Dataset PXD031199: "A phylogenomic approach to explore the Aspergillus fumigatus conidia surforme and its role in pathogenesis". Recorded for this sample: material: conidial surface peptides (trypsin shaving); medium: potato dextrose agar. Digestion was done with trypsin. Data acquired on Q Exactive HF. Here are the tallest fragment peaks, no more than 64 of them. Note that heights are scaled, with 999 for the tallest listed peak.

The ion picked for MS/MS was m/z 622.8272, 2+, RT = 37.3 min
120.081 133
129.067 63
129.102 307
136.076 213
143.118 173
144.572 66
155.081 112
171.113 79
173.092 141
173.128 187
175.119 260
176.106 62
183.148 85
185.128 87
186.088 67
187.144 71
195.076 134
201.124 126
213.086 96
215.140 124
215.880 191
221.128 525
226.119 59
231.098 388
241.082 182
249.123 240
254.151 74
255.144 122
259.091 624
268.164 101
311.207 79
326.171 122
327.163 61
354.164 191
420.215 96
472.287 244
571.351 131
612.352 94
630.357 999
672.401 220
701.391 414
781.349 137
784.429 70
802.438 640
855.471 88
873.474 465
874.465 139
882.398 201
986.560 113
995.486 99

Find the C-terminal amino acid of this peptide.
Arginine, i.e. R.

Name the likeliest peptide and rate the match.
EELATAPLSSAR (prob. 99%)

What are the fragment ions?
155.081: int(AT-H2O), 173.092: int(AT), 173.128: int(LS-CO), 175.119: y1, 185.128: int(LA), 201.124: int(LS), 231.098: a2, 241.082: b2-H2O, 259.091: b2, 354.164: b3-H2O, 420.215: y4, 630.357: y6, 701.391: y7, 784.429: y8-H2O, 802.438: y8, 855.471: y9-H2O, 873.474: y9, 986.560: y10

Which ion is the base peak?
m/z 630.357 is assigned as y6, that is, the last 6 residues (PLSSAR), charge 1+.